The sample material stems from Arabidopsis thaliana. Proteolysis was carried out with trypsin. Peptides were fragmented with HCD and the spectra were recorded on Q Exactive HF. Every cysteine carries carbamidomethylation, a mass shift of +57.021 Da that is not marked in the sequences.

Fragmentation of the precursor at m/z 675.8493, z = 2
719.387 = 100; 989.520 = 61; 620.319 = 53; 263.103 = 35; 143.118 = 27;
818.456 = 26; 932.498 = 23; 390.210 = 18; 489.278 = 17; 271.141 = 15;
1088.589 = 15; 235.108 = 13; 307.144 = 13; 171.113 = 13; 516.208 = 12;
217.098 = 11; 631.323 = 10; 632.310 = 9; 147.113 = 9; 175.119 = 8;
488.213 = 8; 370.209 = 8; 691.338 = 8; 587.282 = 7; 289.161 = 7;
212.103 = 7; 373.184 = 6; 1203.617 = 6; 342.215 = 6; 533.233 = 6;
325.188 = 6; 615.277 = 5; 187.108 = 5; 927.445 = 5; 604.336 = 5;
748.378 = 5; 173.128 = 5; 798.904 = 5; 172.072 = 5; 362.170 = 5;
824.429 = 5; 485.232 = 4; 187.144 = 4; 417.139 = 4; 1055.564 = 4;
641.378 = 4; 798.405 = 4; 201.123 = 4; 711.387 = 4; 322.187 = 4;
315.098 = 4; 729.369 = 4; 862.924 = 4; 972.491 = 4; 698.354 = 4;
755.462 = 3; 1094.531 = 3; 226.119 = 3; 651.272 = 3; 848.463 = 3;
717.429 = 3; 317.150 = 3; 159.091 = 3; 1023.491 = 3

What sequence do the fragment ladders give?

Given a precursor m/z of 675.8493 and a charge of 2+, the neutral mass equals 1349.684 Da.

y ions: C-terminus first, starting mass water plus a proton (19.018):
y1 175.119: +156.101 = R
y 289.161: +114.042 = possibly N, or G + G
y 390.210: +101.049 = T
y 489.278: +99.068 = V
y 620.319: +131.041 = M
y 719.387: +99.068 = V
y 818.456: +99.069 = V
y 932.498: +114.042 = N
y 989.520: +57.022 = G
y 1088.589: +99.069 = V
y 1203.617: +115.028 = D
Final y -> MH+: 147.07 = F

Here is the b series, read from the N-terminus and starting from a proton (1.007):
b2 263.103: +262.096 = a gap consistent with D + F, or M + M
b3 362.170: +99.067 = V
b5 533.233: +171.063 = a gap consistent with G + N
b6 632.310: +99.077 = V

Putting the steps together: FDVGNVVMVT<114.042>R. This is not a full sequence.

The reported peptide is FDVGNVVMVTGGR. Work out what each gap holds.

114.042 = GG (calculated 114.043)
The whole peptide comes to 1349.676 Da, against 1349.684 measured.

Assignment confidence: secure
Assigned peaks:
y7 719.387
y10 989.520
y6 620.319
b2 263.103
y8 818.456
y9 932.498
y4 390.210
y5 489.278
internal-VGN 271.141
y11 1088.589
a2 235.108
b5-17 516.208
b6 632.310
y1 175.119
internal-VGNV 370.209
y3 289.161
y4-17 373.184
y12 1203.617
b5 533.233
b6-17 615.277
internal-VT-28 173.128
internal-GN 172.072
b3 362.170
internal-VT 201.123
y10-17 972.491